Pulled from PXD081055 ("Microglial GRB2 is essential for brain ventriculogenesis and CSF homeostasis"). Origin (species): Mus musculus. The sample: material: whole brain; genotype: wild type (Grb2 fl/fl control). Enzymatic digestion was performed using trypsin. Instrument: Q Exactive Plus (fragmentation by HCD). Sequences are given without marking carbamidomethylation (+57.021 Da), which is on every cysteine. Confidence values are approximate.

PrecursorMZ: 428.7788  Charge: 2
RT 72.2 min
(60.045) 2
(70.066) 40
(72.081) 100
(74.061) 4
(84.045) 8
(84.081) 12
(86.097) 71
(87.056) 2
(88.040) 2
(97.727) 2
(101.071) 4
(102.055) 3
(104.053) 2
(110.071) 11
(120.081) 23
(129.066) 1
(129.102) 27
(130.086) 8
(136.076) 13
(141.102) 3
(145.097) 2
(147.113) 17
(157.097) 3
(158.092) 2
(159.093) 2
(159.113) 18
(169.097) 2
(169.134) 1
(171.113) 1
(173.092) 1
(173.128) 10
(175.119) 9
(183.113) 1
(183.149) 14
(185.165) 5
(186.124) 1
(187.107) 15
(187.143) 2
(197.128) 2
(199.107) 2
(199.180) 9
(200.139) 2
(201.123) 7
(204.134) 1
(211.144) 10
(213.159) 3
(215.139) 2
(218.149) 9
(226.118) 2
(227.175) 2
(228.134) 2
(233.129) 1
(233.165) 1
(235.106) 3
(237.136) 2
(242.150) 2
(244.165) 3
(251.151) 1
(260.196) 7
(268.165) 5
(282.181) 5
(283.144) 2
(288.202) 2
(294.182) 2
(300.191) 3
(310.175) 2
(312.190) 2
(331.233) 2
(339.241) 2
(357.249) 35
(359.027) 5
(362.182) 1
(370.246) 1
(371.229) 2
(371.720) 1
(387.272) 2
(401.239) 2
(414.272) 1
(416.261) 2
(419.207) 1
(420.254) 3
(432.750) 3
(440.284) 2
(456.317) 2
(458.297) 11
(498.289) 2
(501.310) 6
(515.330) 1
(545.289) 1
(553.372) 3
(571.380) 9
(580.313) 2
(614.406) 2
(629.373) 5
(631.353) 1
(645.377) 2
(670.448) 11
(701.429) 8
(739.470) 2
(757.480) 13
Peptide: VSVLTPLK
Posterior probability: 0.99
Formula: C40H73N9O11
Precursor error: +0.1 ppm
Explained intensity: 69%
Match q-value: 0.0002
Neutral mass: 855.543 Da
Residues the ladder does not order: none
Assignments:
60.045  S immonium
70.066  P immonium
72.081  V immonium
74.061  T immonium
84.081  K-NH3 immonium
86.097  L/I immonium
129.102  y1-H2O+
130.086  y1-NH3+
147.113  y1+
159.113  a2+
169.097  b2-H2O+
171.113  int. TP-CO
183.149  int. PL-CO
185.165  int. VL-CO
187.107  b2+
187.143  int. LT-CO
197.128  int. LT-H2O
199.107  int. TP
211.144  int. PL
213.159  int. VL
215.139  int. LT
260.196  y2+
268.165  b3-H2O+
282.181  int. SVL-H2O
294.182  int. LTP-H2O
300.191  int. SVL
312.190  int. LTP
339.241  y3-H2O+
357.249  y3+
401.239  int. SVLT
440.284  y4-H2O+
458.297  y4+
553.372  y5-H2O+
571.380  y5+
670.448  y6+
739.470  y7-H2O+
757.480  y7+